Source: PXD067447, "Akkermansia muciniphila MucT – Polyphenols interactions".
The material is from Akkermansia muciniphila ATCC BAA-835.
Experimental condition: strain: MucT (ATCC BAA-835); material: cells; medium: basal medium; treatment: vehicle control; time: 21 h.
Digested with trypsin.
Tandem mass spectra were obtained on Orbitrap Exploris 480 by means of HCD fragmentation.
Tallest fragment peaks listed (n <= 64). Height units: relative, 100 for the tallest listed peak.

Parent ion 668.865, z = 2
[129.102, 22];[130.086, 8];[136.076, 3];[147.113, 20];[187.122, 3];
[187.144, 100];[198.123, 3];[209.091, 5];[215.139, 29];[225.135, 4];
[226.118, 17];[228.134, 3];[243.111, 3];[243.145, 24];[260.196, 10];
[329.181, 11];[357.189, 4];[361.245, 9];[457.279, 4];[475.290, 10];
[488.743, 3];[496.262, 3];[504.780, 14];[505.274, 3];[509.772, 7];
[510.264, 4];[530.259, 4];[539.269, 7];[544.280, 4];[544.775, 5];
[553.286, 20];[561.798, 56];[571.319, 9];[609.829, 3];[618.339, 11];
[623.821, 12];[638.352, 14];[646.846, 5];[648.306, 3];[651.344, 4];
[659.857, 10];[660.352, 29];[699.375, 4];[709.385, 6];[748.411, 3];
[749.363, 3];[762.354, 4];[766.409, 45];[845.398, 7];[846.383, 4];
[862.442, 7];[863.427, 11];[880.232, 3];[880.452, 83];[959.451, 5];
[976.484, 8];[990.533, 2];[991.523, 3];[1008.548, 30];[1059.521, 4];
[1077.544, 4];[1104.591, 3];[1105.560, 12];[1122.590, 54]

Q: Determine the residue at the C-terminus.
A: Lysine (K).

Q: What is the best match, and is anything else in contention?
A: TINKNGAYNTLK [firm]

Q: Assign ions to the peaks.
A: y1 = 147.113, y2 = 260.196, y3 = 361.245, y4 = 475.290, y5 = 638.352, y6 = 709.385, y7 = 766.409, y8 = 880.452, y9 = 1008.548, y9 2+ = 504.780, y10 = 1122.590, y10 2+ = 561.798, y11 2+ = 618.339, b2 = 215.139, b3 = 329.181, b4 = 457.279, b5 = 571.319, b7 = 699.375, b8 = 862.442, b9 = 976.484, b9 2+ = 488.743, b10 2+ = 539.269, y1-H2O = 129.102, y1-NH3 = 130.086, y8-NH3 = 863.427, y9-H2O = 990.533, y9-NH3 = 991.523, y9-NH3 2+ = 496.262, y10-NH3 = 1105.560, y10-NH3 2+ = 553.286, y11-NH3 2+ = 609.829, b9-NH3 = 959.451, b10-H2O = 1059.521, b10-H2O 2+ = 530.259, a2 = 187.144, precursor-H2O 2+ = 659.857, precursor-NH3 2+ = 660.352, internal IN = 228.134, internal NK = 243.145, internal NKN = 357.189, immonium Y = 136.076

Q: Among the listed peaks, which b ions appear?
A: b2, b3, b4, b5, b7, b8, b9 and b10.

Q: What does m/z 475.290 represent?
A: m/z 475.290 is identified as y4, representing the last 4 residues (NTLK), charge 1+.

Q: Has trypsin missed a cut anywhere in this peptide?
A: 1, namely after K4.

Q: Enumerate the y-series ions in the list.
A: y1, y2, y3, y4, y5, y6, y7, y8, y9, y10 and y11.